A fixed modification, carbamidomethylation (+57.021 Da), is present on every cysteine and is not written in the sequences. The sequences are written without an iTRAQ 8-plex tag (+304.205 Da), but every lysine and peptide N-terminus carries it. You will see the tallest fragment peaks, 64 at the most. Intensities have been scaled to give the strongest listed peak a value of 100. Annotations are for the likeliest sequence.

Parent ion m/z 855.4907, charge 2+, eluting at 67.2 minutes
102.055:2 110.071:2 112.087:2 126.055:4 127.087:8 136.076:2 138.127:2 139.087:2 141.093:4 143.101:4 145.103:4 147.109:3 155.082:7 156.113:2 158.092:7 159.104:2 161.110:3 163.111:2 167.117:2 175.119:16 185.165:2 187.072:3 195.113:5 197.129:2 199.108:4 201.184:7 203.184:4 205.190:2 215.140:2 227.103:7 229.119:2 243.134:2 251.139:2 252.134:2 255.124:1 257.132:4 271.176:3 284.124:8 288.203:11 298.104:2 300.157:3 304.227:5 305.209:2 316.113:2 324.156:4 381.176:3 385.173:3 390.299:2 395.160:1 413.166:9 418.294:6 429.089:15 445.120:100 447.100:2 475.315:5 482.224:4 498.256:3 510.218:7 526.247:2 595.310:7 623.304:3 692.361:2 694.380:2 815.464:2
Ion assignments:
175.119	y1 +R
288.203	y2 +L
815.464	y7
418.294	b1 +L
475.315	b2 +G
158.092	y1-NH3
271.176	y2-NH3
390.299	a1
102.055	immonium E
112.087	immonium R-NH3
305.209	intact tag
Rank 1: LGPPPEGELVELR (0.90)
Modified residues: only the fixed ones
Chemical formula: C70[13C]7H128N19[15N]O23
Share of listed intensity explained: 16%

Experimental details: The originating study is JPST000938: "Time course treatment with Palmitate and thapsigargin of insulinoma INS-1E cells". The analysed material came from Rattus rattus. Conditions of this sample: material: INS-1E insulinoma cells; strain: INS-1E. Proteins were proteolysed with trypsin. These are HCD spectra acquired on LTQ Orbitrap Velos.